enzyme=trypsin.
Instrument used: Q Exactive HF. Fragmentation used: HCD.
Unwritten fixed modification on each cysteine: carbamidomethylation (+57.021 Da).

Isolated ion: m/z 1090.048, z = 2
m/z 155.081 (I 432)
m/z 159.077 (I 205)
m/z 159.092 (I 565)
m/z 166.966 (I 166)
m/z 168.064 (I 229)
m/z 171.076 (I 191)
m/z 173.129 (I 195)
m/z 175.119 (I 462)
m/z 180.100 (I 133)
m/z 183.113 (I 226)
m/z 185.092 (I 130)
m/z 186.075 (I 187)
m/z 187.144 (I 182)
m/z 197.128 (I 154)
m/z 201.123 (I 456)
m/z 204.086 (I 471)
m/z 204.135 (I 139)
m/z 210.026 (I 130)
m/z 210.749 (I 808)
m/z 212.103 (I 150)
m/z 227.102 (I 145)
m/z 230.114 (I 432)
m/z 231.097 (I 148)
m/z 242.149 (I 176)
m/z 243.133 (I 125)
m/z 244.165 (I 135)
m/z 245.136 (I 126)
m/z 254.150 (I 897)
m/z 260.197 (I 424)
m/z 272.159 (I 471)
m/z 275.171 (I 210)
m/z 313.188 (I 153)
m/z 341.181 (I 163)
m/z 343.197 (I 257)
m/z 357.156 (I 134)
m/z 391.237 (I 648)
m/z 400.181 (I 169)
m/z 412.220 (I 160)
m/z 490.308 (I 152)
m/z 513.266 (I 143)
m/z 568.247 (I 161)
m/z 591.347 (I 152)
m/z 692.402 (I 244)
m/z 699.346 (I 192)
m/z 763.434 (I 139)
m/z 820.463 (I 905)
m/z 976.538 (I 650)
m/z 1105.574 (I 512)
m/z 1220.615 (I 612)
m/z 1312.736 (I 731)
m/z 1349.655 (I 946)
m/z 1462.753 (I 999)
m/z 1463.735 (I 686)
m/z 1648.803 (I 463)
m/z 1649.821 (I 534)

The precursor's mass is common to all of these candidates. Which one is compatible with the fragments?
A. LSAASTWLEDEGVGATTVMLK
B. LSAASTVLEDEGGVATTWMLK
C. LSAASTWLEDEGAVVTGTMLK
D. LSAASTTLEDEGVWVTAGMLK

A, sequence LSAASTWLEDEGVGATTVMLK. Per candidate, the matched b and y ions number 16 for A, 6 for B, 11 for C and 6 for D.

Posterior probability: 0.99
Ion assignments:
ion	m/z
y2	260.197
y3	391.237
y4	490.308
y5	591.347
y6	692.402
y7	763.434
y8	820.463
y10	976.538
y11	1105.574
y12	1220.615
y13	1349.655
y14	1462.753
y15	1648.803
b2	201.123
b3	272.159
b4	343.197
b2-H2O	183.113
b3-H2O	254.150
b5-H2O	412.220
b6-H2O	513.266
b7-H2O	699.346
a2	173.129
a3	244.165
internal SA	159.077
internal SAA-H2O	212.103
internal SAA	230.114
internal LE	243.133
immonium W	159.092